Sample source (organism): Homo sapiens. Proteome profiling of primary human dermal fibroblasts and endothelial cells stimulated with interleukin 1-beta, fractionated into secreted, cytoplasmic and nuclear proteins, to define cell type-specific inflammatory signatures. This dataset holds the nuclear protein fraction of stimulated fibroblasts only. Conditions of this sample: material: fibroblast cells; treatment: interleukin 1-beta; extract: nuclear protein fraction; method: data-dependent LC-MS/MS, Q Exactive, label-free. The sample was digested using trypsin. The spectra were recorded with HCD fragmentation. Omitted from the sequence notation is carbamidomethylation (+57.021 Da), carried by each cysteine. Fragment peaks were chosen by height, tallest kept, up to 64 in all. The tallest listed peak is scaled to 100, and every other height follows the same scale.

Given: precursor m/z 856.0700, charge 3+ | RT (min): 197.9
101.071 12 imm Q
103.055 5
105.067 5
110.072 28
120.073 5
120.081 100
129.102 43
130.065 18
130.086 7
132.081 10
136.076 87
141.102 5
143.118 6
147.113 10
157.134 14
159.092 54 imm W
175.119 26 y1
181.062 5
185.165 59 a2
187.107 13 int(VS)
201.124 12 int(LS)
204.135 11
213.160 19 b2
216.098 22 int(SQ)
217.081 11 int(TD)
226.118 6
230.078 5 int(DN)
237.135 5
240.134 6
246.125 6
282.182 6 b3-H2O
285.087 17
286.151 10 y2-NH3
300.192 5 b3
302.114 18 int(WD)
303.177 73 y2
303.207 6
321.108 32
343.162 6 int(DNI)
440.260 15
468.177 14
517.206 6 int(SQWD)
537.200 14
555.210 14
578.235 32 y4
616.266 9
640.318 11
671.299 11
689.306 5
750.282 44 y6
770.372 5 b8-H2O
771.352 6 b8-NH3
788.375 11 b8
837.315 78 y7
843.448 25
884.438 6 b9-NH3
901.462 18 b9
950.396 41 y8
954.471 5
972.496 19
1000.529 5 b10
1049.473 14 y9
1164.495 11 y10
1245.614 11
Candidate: LVSASTDNIVSQWDVLSGDCDQR at M+1
Match confidence: 90%
Mods: only the fixed ones
Elemental formula: C106H169N31O41S
Monoisotopic mass: 2564.1813 Da
Intensity explained: 52%
Bond coverage: 13 of 22
Source protein: Retinoblastoma-binding protein 5 (RBBP5, Q15291)
Protein positions: 81-103
Protein's organism: Homo sapiens
Order not fixed by the main ion series: L1-V2, A4-N8, S11-W13, G18-D19, C20-D21